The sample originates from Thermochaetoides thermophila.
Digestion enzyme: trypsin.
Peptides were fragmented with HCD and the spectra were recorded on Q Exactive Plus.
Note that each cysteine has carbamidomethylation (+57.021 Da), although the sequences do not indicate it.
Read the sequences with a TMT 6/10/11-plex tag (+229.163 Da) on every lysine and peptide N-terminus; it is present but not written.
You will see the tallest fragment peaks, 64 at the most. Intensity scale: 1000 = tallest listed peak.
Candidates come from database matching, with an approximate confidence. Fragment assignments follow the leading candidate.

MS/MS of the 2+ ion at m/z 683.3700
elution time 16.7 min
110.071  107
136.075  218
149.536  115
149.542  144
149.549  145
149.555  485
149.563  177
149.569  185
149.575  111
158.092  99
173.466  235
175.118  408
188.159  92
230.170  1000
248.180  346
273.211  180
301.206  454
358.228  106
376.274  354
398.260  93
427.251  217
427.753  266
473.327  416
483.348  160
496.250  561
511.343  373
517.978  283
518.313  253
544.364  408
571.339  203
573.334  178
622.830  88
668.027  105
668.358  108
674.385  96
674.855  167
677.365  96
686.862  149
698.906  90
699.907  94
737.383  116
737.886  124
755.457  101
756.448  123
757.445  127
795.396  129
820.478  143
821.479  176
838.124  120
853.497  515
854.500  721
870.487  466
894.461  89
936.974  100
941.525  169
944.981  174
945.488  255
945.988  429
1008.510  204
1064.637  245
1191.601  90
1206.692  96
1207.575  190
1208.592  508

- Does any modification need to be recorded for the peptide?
  No, nothing to report.

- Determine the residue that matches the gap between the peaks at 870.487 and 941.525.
  Peak-to-peak difference 71.038; matches alanine (A), residue mass 71.037.

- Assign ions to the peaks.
  175.118	y1 +R
496.250	y4 +AYS
795.396	y7 +IAD
894.461	y8 +V
1008.510	y9 +N
358.228	b1 +Q
571.339	b3 +NV
755.457	b5 +IA
870.487	b6 +D
941.525	b7 +A
158.092	y1-NH3
674.855	p-NH3++
136.075	Imm-Y
230.170	whole tag

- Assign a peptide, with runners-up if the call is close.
  QNVIADAYSR
Confidence: almost certain, 99%
Other possibilities: none

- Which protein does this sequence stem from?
  Zinc finger domain-containing protein (CTHT_0029700, G0S8F5, Chaetomium thermophilum), residues 971 to 980.